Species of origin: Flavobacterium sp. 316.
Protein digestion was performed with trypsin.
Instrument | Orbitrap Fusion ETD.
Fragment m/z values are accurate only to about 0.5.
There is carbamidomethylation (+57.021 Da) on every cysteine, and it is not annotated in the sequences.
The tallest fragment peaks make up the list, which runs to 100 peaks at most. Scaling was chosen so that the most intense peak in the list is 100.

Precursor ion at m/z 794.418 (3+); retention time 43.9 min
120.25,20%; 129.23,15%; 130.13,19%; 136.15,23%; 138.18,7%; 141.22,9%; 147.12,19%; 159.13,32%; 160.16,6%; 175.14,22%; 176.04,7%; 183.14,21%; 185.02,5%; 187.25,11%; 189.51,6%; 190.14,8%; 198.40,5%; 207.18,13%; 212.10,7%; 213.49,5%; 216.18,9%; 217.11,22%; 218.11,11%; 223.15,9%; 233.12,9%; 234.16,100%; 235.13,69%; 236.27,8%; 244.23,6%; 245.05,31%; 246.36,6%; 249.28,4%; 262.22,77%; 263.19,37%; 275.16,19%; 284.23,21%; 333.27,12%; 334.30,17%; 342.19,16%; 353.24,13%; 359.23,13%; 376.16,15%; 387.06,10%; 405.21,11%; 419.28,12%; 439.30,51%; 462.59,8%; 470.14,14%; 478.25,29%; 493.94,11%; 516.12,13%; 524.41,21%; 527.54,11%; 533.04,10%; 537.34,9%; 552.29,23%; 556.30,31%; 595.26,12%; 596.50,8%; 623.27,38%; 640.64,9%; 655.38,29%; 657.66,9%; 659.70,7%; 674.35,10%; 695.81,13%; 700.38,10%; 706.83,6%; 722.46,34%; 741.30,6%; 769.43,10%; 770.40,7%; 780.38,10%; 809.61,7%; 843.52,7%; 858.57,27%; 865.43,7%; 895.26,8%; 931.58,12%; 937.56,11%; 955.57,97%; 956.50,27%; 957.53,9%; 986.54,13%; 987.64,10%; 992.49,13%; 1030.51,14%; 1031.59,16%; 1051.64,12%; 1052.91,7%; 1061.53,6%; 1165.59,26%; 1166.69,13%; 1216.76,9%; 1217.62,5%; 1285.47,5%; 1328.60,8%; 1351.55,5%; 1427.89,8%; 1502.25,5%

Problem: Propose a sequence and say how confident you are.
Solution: {"NFNPAIHHVWPIPPDEIAVSK": "99%"}

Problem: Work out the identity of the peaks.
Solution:
  120.25 Imm-F
  129.23 y1-H2O
  130.13 y1-NH3
  147.12 y1
  159.13 Imm-W
  216.18 y2-H2O
  217.11 y2-NH3
  234.16 y2
  244.23 b2-H2O
  245.05 b2-NH3
  262.22 b2
  333.27 y3
  359.23 b3-NH3
  376.16 b3
  478.25 y9^2+
  657.66 b11^2+
  858.57 y8
  931.58 b8
  937.56 y9-H2O
  955.57 y9
  956.50 y9 13C
  1030.51 b9
  1051.64 y10-NH3 or y19-H2O^2+
  1165.59 y11
  1166.69 y11 13C
  1216.76 b10
  1217.62 b10 13C

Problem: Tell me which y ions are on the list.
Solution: y1, y2, y3, y8, y9 and y11.